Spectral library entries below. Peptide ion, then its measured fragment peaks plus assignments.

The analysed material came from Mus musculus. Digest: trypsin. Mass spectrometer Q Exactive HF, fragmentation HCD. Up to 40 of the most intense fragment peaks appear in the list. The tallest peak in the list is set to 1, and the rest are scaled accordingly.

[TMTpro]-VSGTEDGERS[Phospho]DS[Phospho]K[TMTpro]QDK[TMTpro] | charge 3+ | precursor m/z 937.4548
175.119=0.17 / 212.487=0.37 / 212.494=0.39 / 230.171=0.57 / 233.181=0.15
272.172=0.16 / 301.558=0.19 / 305.215=0.92 "intact tag" / 348.257=0.11 / 376.288=0.35 "a1"
388.288=0.51 / 404.283=0.74 "b1" / 451.320=1.00 "y1" / 491.315=0.16 "b2" / 527.222=0.18
534.285=0.53 / 566.348=0.17 "y2" / 598.369=0.11 "y5-H3PO4²⁺" / 663.689=0.16 / 710.339=0.24 "b11-H3PO4²⁺"
728.036=0.19 / 774.020=0.14 "y14³⁺" / 778.427=0.11 "b5" / 801.411=0.22 / 861.477=0.24
866.464=0.12 / 870.480=0.13 / 872.137=0.48 / 875.444=0.14 "b6-H2O" / 878.140=0.31
893.455=0.62 "b6" / 1041.018=0.50 / 1050.022=0.14 / 1083.042=0.23 / 1091.549=0.38
1195.730=0.21 "y5-H3PO4" / 1227.630=0.18 / 1229.640=0.19 / 1419.669=0.17 "b11-H3PO4" / 2004.942=0.11
Confidence: high, 85%
Close rivals: [TMTpro]-VSGT[Phospho]EDGERSDS[Phospho]K[TMTpro]QDK[TMTpro] (very low, 10%)

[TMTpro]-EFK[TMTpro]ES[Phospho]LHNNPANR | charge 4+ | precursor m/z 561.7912
120.081=0.16 "Imm-F" / 136.062=0.17 / 175.119=0.41 "y1" / 230.171=0.33 / 266.150=0.12
269.125=0.28 / 272.135=0.13 "y2-NH3" / 301.558=0.42 / 301.569=0.19 / 305.215=0.26 "intact tag"
323.225=0.23 / 326.146=0.12 "internal NNP" / 388.288=0.25 / 403.189=0.12 "y7-NH3²⁺" / 426.776=0.16
434.257=0.28 "b1" / 440.225=0.24 "y4-NH3" / 451.320=0.27 / 457.252=1.00 "y4" / 483.802=0.15
501.812=0.17 / 507.318=0.46 "b3²⁺" / 525.965=0.13 / 529.008=0.13 / 529.343=0.27
535.345=0.20 / 571.295=0.40 "y5" / 606.350=0.24 "b5-H3PO4²⁺" / 648.895=0.64 / 662.893=0.58 "b6-H3PO4²⁺"
668.312=0.16 "y6-NH3" / 685.338=0.65 "y6" / 712.942=0.13 / 713.439=0.17 / 715.447=0.19
716.452=0.22 / 722.366=0.15 / 822.396=0.20 "y7" / 1133.545=0.13 "y10-H3PO4" / 1277.771=0.12
Confidence: very high, 99%

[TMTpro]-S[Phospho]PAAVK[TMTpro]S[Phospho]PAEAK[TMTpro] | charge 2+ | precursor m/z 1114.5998
230.170=0.24 / 232.177=0.06 / 233.180=0.10 / 248.194=0.12 / 251.204=0.06
305.215=0.34 "intact tag" / 374.236=1.00 / 388.288=0.27 / 392.247=0.17 / 451.320=0.41 "y1"
522.358=0.38 "y2" / 532.378=0.06 "internal VK[TMTpro]" / 542.326=0.23 "b3-H3PO4" / 560.337=0.06 / 585.369=0.07
613.364=0.29 "b4-H3PO4" / 631.374=0.07 / 633.390=0.08 "y3-H2O" / 651.400=0.16 "y3" / 684.437=0.08
712.432=0.20 "b5-H3PO4" / 801.480=0.08 "y5-H2O" / 819.491=0.62 "y5" / 830.009=0.10 "y11-H3PO4²⁺" / 840.528=0.14
888.512=0.18 "y6-H3PO4" / 893.031=0.09 / 906.523=0.06 / 1016.624=0.40 / 1025.629=0.14
1144.735=0.11 "b6-H3PO4" / 1213.757=0.28 / 1231.767=0.09 / 1320.815=0.15 "y7-H3PO4" / 1490.920=0.07 "y9-H3PO4"
1659.011=0.12 "y11-H3PO4" / 1871.105=0.07 / 1872.104=0.17 / 1875.115=0.08 / 1877.123=0.14
Confidence: very high, 99%

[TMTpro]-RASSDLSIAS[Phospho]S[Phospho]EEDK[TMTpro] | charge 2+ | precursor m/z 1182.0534
138.055=0.23 / 168.066=0.12 / 175.119=0.06 / 186.077=0.07 / 204.087=0.11
230.171=0.19 / 233.181=0.08 / 301.560=0.30 / 305.215=0.35 "intact tag" / 323.226=0.06
348.257=0.06 / 388.288=0.36 / 419.295=0.11 / 451.321=0.69 "y1" / 461.318=0.14 "b1"
566.348=0.15 "y2" / 677.379=0.06 "y3-H2O" / 695.391=0.07 "y3" / 723.445=0.12 / 724.563=0.09
749.460=0.08 / 803.435=0.09 "b5-H2O" / 804.417=0.12 "b5-NH3" / 821.446=1.00 "b5" / 962.477=0.17
1033.514=0.13 / 1075.079=0.13 / 1084.080=0.52 / 1093.085=0.09 / 1106.653=0.19 "a8"
1134.642=0.07 "b8" / 1177.686=0.08 "a9" / 1205.683=0.07 "b9" / 1274.704=0.07 "b10-H3PO4" / 1343.723=0.06
1346.713=0.10 / 1716.839=0.30 / 1734.851=0.18 / 1995.018=0.07 / 2007.005=0.12
Confidence: very high, 99%

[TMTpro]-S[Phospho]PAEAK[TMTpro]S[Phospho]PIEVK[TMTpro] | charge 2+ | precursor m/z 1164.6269
138.055=0.08 / 196.108=0.07 / 230.171=0.26 / 232.177=0.06 / 233.181=0.10
248.194=0.12 / 251.205=0.08 / 301.562=0.15 / 305.215=0.35 "intact tag" / 323.225=0.06
374.236=1.00 / 388.288=0.29 / 392.247=0.16 / 451.321=0.84 "y1" / 504.347=0.07 "internal AK[TMTpro]"
542.326=0.14 "b3-H3PO4" / 550.389=0.44 "y2" / 643.374=0.07 / 661.422=0.13 "y3-H2O" / 671.370=0.24 "b4-H3PO4"
679.432=0.32 "y3" / 689.380=0.06 / 742.407=0.11 "b5-H3PO4" / 791.959=0.07 / 870.502=0.13
871.557=0.06 "y5-H2O" / 880.036=0.08 "y11-H3PO4²⁺" / 889.570=0.46 "y5" / 940.582=0.07 / 958.591=0.17 "y6-H3PO4"
1066.650=0.34 / 1075.656=0.14 / 1174.710=0.15 "b6-H3PO4" / 1243.732=0.26 / 1261.743=0.08
1582.912=0.07 / 1971.156=0.07 / 1972.157=0.18 / 1977.174=0.10 / 1978.180=0.14
Confidence: very high, 99%